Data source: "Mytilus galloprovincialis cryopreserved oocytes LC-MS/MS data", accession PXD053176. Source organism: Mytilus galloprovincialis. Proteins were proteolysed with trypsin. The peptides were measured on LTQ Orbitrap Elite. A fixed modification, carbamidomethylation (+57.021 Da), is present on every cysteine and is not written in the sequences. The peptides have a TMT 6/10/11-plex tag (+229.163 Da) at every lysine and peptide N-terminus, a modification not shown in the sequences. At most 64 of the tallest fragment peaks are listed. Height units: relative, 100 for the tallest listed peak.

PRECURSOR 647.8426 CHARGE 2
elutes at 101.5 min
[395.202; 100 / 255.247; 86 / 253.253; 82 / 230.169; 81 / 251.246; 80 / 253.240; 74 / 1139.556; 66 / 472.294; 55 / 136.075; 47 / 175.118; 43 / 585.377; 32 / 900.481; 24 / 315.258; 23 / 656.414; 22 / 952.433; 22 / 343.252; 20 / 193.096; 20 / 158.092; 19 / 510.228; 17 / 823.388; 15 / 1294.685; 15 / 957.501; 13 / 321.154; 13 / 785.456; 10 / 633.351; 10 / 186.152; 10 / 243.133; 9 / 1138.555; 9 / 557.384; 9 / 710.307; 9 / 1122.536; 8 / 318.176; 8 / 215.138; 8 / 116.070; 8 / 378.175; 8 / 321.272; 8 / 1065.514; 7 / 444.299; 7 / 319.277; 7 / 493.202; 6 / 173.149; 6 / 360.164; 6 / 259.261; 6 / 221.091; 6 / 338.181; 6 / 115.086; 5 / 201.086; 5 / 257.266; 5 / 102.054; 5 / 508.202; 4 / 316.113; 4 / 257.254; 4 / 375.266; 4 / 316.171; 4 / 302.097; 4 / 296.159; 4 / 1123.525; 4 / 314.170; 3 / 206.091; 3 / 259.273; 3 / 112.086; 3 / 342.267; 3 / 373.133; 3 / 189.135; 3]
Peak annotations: y1 at 175.118, y2 at 338.181, y3 at 395.202, y4 at 510.228, y6 at 710.307, y7 at 823.388, y8 at 952.433, b1 at 343.252, b2 at 472.294, b3 at 585.377, b4 at 656.414, b5 at 785.456, b6 at 900.481, b7 at 957.501, y1-NH3 at 158.092, y2-NH3 at 321.154, y3-NH3 at 378.175, y4-NH3 at 493.202, a1 at 315.258, a2 at 444.299, a3 at 557.384, prec at 1294.685, int(GY-CO) at 193.096, int(AE) at 201.086, int(EI-CO) at 215.138, int(GY) at 221.091, int(EI) at 243.133, int(EIA-H2O) at 296.159, int(EDG) at 302.097, int(EIA) at 314.170, int(AED) at 316.113, int(AEDG) at 373.133, immonium E at 102.054, immonium R-NH3 at 112.086, immonium Y at 136.075, intact tag at 230.169
Proposed peptides:
#1 IEIAEDGYR (0.99)
Modified residues: only the fixed ones; Calculated mass: 1293.6768 Da; Matched intensity: 57%; Backbone bonds with an ion: 8 of 8; Neutral mass: 1293.671 Da